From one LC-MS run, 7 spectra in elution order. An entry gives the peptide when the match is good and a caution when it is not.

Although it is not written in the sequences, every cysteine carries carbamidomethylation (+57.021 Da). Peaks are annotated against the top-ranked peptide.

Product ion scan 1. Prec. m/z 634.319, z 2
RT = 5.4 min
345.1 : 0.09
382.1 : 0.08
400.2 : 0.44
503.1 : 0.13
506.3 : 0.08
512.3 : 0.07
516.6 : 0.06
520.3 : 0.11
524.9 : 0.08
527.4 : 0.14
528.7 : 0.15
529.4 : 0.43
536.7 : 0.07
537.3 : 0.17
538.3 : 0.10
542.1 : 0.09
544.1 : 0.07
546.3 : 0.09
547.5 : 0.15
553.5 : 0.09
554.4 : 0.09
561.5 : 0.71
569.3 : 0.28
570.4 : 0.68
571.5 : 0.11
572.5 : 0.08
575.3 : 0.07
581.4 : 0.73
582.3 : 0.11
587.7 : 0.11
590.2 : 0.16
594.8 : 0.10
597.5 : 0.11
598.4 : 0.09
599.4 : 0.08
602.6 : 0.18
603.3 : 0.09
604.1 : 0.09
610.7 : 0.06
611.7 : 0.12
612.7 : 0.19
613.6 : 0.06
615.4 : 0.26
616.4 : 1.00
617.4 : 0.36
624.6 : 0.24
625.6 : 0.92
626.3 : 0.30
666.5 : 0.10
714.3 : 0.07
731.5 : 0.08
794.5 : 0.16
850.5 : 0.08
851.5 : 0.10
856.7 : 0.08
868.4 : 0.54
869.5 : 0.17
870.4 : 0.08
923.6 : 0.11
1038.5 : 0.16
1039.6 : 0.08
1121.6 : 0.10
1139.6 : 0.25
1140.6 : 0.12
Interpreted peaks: 400.2 is y4; 537.3 is y5; 666.5 is y6; 794.5 is y7; 923.6 is y8; 1038.5 is y9; 1139.6 is y10; 570.4 is y10++; 345.1 is b3; 868.4 is b7; 714.3 is b6-NH3; 850.5 is b7-H2O; 561.5 is b10++ or y10-H2O++; 625.6 is precursor-H2O++; 869.5 is b7 iso1; 1039.6 is y9 iso1; 1140.6 is y10 iso1
Best match: KTDEQEHPGVK
Probability correct: 99%

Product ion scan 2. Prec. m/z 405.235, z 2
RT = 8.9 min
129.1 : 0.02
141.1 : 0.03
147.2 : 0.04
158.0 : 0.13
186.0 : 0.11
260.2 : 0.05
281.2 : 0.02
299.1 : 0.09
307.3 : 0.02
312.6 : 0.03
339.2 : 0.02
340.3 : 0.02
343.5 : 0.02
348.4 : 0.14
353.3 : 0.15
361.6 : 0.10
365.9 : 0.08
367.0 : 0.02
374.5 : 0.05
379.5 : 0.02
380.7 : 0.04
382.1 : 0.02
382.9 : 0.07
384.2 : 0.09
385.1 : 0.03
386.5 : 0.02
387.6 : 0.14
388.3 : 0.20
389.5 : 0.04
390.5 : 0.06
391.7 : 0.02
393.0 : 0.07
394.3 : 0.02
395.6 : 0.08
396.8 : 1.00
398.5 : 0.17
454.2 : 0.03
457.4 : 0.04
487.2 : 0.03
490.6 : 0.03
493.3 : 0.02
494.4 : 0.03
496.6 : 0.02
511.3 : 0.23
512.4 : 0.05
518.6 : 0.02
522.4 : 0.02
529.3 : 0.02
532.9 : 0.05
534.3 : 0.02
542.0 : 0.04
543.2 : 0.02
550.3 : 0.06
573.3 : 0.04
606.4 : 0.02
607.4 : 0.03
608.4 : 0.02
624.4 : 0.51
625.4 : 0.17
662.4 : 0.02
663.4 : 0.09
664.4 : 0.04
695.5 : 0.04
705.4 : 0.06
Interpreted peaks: 147.2 is y1; 260.2 is y2; 511.3 is y4; 624.4 is y5; 348.4 is y6++; 186.0 is b2; 299.1 is b3; 550.3 is b5; 663.4 is b6; 129.1 is y1-H2O; 493.3 is y4-H2O; 607.4 is y5-NH3; 158.0 is a2; 512.4 is y4 iso1; 625.4 is y5 iso1; 664.4 is b6 iso1
Best match: NALNHIK
Probability correct: 99%

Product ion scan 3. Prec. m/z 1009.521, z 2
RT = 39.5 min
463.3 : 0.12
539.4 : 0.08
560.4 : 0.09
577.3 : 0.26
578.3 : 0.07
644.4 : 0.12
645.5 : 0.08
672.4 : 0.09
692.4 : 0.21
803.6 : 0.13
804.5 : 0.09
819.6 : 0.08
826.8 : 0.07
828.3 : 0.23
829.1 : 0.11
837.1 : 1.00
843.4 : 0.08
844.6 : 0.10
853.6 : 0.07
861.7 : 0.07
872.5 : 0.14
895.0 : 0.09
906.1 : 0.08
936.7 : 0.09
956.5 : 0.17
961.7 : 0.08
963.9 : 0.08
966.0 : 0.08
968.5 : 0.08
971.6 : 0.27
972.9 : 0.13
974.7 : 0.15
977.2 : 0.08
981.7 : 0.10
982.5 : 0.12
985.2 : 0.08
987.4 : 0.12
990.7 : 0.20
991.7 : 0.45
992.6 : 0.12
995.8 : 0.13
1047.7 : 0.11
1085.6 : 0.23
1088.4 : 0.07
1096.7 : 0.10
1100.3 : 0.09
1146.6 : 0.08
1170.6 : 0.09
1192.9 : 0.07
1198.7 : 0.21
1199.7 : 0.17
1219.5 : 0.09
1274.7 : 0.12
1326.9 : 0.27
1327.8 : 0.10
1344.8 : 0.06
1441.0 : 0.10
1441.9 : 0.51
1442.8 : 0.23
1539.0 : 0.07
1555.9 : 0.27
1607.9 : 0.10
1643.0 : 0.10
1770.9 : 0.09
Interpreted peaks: 463.3 is y4; 692.4 is y6; 1047.7 is y9; 1146.6 is y10; 837.1 is y15++; 672.4 is b6; 872.5 is b8; 971.6 is b9; 1085.6 is b10; 1198.7 is b11; 1326.9 is b12; 1441.0 is b13; 1555.9 is b14; 1643.0 is b15; 1770.9 is b16; 936.7 is b17++; 560.4 is y5-H2O; 1539.0 is b14-NH3; 644.4 is a6; 844.6 is a8; 1199.7 is b11 iso1; 1327.8 is b12 iso1
Best match: MVDGIRSLVNLQNN[Deamidated]SQTK
Probability correct: 55%
Not ruled out: MVDGIRSLVNLQN[Deamidated]NSQTK 40%
These differ only in where the modification sits.

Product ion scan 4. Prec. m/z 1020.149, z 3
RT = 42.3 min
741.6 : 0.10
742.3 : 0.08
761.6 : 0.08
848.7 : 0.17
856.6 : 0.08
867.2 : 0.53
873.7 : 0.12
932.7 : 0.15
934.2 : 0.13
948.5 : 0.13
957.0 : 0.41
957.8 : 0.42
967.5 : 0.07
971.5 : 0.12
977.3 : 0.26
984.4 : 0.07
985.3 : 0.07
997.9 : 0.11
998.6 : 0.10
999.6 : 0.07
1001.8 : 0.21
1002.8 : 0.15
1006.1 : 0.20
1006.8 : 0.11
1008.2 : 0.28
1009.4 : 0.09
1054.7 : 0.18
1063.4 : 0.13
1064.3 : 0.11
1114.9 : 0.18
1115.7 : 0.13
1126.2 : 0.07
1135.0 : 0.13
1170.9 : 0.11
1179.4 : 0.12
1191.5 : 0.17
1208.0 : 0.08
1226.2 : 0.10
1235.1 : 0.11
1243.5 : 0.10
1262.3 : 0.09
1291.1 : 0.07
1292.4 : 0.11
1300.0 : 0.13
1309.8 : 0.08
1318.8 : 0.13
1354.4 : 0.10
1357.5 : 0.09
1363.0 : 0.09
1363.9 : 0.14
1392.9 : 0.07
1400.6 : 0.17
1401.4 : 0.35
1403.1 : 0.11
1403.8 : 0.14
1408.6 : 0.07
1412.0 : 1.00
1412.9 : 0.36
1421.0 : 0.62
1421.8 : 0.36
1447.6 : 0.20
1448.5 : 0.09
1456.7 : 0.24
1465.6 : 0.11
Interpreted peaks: 957.8 is y16++; 1243.5 is y21++; 1300.0 is y22++; 867.2 is y22+++; 1357.5 is y23++; 1401.4 is y24++; 1465.6 is y25++; 1063.4 is b17++; 1363.9 is b23++; 1421.0 is b24++; 1291.1 is y22-H2O++; 1006.1 is b16++ or y17-H2O++
Best match: EQSDIQETVDVYRQYRDASEQ[Deamidated]LADAK
Probability correct: 45%
Not ruled out: EQSDIQETVDVYRQYRDASEQLADAK selected as M+1 20%; EQSDIQ[Deamidated]ETVDVYRQYRDASEQLADAK 10%; EQSDIQETVDVYRQ[Deamidated]YRDASEQLADAK 10%

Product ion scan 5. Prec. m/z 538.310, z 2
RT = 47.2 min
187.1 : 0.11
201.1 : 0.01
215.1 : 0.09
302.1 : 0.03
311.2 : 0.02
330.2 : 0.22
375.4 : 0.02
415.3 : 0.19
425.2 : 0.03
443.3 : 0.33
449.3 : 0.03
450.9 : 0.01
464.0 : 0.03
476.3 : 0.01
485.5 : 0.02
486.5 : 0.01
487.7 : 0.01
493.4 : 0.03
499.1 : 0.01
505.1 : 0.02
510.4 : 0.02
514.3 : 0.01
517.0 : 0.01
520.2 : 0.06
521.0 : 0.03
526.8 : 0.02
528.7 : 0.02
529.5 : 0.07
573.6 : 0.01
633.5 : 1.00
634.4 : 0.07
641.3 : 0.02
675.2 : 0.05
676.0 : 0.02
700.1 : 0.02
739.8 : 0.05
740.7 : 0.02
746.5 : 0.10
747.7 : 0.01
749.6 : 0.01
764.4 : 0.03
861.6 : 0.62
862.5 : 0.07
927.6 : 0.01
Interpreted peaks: 633.5 is y5; 746.5 is y6; 861.6 is y7; 215.1 is b2; 330.2 is b3; 443.3 is b4; 425.2 is b4-H2O; 187.1 is a2; 302.1 is a3; 415.3 is a4; 529.5 is precursor-H2O++; 634.4 is y5 iso1; 747.7 is y6 iso1; 862.5 is y7 iso1
Best match: TLDIPTFLR
Probability correct: 99%

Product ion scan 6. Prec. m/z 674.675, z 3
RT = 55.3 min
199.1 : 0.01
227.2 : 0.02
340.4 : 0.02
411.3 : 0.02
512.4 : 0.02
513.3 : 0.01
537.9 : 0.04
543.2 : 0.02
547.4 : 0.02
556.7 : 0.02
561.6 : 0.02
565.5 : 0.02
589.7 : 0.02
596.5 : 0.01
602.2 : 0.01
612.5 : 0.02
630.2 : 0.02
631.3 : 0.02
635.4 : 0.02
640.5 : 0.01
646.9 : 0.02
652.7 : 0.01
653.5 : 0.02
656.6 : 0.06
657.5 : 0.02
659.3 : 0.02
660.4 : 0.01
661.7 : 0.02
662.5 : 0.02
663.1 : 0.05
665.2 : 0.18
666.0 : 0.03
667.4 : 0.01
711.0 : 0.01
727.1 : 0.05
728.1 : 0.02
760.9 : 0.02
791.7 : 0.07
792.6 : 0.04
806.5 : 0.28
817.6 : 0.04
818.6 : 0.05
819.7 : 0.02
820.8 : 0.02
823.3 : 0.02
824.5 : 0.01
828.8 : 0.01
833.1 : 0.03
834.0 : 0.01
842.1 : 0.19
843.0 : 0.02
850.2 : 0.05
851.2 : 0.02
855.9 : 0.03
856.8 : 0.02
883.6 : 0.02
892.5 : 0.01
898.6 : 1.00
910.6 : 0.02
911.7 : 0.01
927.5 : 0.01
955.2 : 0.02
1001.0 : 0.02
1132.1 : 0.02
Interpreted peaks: 806.5 is y13++; 537.9 is y13+++; 842.1 is y14++; 898.6 is y15++; 227.2 is b2; 833.1 is y14-H2O++; 910.6 is b9-H2O; 855.9 is b15-H2O++; 911.7 is b9-H2O iso1
Best match: IIIAPSFADIFHQ[Deamidated]NCFK
Probability correct: 50%
Not ruled out: IIIAPSFADIFHQN[Deamidated]CFK 45%
These differ only in where the modification sits.

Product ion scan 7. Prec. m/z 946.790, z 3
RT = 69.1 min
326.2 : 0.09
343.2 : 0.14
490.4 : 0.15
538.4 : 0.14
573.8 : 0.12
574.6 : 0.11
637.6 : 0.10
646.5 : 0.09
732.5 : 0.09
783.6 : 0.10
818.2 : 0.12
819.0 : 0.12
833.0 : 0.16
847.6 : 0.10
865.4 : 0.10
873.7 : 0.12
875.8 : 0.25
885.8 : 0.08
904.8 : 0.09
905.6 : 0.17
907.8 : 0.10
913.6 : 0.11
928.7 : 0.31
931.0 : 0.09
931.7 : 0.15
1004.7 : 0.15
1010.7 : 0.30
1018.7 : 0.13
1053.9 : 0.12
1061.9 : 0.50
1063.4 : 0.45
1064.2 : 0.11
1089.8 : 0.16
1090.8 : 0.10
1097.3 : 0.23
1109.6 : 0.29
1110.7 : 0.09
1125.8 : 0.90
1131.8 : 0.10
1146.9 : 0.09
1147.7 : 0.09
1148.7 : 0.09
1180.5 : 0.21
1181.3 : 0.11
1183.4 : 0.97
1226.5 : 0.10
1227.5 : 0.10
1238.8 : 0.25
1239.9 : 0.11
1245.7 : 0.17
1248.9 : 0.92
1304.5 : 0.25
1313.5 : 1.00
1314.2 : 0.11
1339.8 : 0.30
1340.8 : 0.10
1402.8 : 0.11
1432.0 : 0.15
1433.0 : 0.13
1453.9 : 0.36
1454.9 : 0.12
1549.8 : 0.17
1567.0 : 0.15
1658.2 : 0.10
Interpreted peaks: 538.4 is y4; 1004.7 is y16++; 1061.9 is y17++; 1097.3 is y18++; 1125.8 is y19++; 1183.4 is y20++; 1248.9 is y21++; 833.0 is y21+++; 1313.5 is y22++; 913.6 is y23+++; 875.8 is y14++ or y22+++
Best match: VLEMDGANEELEETILRIEDEFSR selected as M+1
Probability correct: 65%
Not ruled out: VLEMDGAN[Deamidated]EELEETILRIEDEFSR 25%
The 1 Da shift has two readings: isotope or deamidation.

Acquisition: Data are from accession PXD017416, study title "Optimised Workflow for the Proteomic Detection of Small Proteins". The sample under study is from Bacillus subtilis subsp. subtilis str. 168. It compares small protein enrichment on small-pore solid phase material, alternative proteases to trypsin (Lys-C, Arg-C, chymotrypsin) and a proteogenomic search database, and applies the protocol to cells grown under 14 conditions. Recorded for this sample: strain: 168 trp+; material: cells (intracellular proteins); extract: Lys-C digest; method: LTQ Orbitrap Elite, CID. The proteins had been digested by trypsin. Precursors were fragmented using CID. Low-resolution MS/MS; allow 0.5 m/z on fragment masses.